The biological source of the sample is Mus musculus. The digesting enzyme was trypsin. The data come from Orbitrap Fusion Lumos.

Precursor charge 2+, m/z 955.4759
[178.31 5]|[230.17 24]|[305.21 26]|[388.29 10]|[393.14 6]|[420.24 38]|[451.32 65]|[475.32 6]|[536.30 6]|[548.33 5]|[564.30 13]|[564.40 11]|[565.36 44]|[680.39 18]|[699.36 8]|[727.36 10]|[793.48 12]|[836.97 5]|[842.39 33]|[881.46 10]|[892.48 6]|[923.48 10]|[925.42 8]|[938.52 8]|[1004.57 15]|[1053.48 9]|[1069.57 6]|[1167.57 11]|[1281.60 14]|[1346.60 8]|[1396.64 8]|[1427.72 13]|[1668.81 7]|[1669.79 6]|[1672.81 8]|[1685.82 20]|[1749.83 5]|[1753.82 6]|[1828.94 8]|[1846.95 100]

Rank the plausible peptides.
[TMTpro]-DGSYDM[Oxidation]QIDNK[TMTpro]
Match confidence: 99%

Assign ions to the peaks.
305.21	whole tag
420.24	b1
451.32	y1
536.30	a3
548.33	y2-17
564.30	b3
565.36	y2
680.39	y3
699.36	a4
727.36	b4
793.48	y4
842.39	b5
923.48	prec-64^2+
925.42	b6-64
1004.57	y6-64
1053.48	b7-64
1281.60	b9-64

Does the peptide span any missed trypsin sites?
There are none.

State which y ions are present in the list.
y1, y2, y3 and y4.